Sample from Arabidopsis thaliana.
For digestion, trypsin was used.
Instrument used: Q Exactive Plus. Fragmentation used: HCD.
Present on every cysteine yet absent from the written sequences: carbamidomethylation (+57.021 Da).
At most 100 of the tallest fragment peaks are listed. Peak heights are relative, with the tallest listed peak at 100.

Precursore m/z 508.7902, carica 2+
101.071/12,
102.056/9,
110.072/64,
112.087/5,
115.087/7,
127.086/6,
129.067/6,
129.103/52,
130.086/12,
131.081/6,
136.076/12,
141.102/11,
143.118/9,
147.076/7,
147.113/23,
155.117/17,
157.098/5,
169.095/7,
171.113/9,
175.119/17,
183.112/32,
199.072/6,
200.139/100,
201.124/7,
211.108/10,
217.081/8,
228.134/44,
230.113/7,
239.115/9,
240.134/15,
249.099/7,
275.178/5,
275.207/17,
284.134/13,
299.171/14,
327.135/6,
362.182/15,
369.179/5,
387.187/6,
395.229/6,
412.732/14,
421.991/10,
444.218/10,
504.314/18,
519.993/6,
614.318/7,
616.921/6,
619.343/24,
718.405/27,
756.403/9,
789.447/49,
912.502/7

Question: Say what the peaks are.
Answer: 147.113 (y1 +K), 275.207 (y2 +K), 504.314 (y4 +TQ), 619.343 (y5 +D), 718.405 (y6 +V), 789.447 (y7 +A), 395.229 (y7^2), 228.134 (b2 +NL), 299.171 (b3 +A), 614.318 (b6 +VDT), 129.103 (y1-H2O), 130.086 (y1-NH3), 211.108 (b2-NH3), 200.139 (a2), 143.118 (int. AV-CO), 171.113 (int. AV), 199.072 (int. DT-H2O), 217.081 (int. DT), 230.113 (int. TQ), 387.187 (int. AVDT), 101.071 (imm(Q))

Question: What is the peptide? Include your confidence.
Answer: NLAVDTQKK (0.99)

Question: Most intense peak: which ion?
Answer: mz=200.139; ion=a2; description=the first 2 residues (NL), charge 1+, minus CO

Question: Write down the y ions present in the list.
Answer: y1, y2, y4, y5, y6 and y7.

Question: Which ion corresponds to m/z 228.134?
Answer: The signal at m/z 228.134 is annotated b2: the first 2 residues (NL), charge 1+.

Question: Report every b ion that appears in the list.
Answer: b2, b3 and b6.